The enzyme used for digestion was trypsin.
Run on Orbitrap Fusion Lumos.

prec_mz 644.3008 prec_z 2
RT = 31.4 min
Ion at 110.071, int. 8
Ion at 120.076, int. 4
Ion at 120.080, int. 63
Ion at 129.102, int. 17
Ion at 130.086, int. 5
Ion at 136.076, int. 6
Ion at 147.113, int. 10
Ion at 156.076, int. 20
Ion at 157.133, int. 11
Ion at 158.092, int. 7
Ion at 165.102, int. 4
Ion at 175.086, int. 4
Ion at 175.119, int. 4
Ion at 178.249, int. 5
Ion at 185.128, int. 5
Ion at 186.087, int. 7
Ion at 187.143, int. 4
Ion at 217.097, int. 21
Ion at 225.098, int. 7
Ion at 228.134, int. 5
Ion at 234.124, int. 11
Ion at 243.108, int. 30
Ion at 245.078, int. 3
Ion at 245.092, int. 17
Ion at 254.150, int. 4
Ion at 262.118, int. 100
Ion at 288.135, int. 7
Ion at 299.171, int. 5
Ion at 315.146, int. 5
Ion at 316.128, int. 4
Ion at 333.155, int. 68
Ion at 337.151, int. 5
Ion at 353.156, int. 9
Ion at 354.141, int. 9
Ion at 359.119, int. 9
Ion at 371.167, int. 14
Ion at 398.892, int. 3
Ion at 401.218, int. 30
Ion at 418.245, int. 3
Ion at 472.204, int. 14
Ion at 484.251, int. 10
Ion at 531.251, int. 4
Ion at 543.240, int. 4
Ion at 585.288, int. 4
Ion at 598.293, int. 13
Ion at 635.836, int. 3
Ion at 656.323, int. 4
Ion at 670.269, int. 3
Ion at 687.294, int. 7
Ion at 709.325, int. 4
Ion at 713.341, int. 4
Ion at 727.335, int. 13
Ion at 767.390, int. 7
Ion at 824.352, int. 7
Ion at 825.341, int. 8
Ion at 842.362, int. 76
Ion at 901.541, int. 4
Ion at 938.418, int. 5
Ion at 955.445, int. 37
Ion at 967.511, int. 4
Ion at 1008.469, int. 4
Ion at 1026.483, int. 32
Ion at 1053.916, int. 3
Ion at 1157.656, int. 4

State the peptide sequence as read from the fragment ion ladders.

The 2+ precursor ion, m/z 644.3008, has neutral mass 1286.587 Da.

y ladder from the C-terminus, baseline water + proton = 19.018:
y1 156.076: +137.058 = H
y2 243.108: +87.032 = S
y3 371.167: +128.059 = Q
y4 484.251: +113.084 = L/I
y5 598.293: +114.042 = N
y6 727.335: +129.042 = E
y7 842.362: +115.027 = D
y8 955.445: +113.083 = L/I
y9 1026.483: +71.038 = A
From the last y ion up to MH+: 261.11 = tentatively F + N, order unknown

From the N-terminus, the b series, with one proton (1.007) as its origin:
b2 262.118: +261.111 = tentatively F + N, order unknown
b3 333.155: +71.037 = A

Partial sequence: [gap 261.111]ALDENLQSH. Leu and Ile weigh the same, so both are written L.

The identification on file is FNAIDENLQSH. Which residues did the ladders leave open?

FN accounts for the 261.111 gap (calc. 261.111).
Total: 1286.589 Da calculated, 1286.587 Da from the precursor.

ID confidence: 99%
Matched peaks:
immonium H 110.071
immonium F 120.080
y1 156.076
internal-AI-CO 157.133
internal-NA-CO 158.092
internal-AI 185.128
internal-NA 186.087
y2-H2O 225.098
internal-NL 228.134
a2 234.124
y2 243.108
internal-DE 245.078
b2-NH3 245.092
b2 262.118
internal-NAI 299.171
b3-H2O 315.146
b3-NH3 316.128
b3 333.155
y3-H2O 353.156
y3-NH3 354.141
internal-DEN 359.119
y3 371.167
internal-IDEN 472.204
y4 484.251
y5 598.293
y6-H2O 709.325
y6 727.335
y7-H2O 824.352
y7-NH3 825.341
y7 842.362
y8-NH3 938.418
y8 955.445
y9-H2O 1008.469
y9 1026.483